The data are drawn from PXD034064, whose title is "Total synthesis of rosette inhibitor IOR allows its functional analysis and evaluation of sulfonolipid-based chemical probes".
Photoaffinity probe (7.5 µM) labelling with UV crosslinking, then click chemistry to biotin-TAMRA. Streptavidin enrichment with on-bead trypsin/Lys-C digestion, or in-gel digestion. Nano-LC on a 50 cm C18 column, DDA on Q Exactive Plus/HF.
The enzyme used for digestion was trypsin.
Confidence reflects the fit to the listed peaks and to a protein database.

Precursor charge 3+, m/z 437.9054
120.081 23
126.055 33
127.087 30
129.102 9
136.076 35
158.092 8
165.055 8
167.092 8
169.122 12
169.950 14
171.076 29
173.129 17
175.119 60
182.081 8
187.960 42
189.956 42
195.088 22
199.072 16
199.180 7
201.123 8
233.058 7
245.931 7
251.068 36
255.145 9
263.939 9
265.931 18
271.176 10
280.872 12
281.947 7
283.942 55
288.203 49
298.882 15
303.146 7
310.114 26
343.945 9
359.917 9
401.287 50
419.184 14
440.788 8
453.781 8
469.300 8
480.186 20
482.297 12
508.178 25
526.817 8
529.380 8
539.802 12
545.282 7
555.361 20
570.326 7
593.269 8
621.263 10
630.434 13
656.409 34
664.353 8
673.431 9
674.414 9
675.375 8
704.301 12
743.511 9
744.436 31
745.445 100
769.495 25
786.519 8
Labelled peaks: none made
Possible identities: unassigned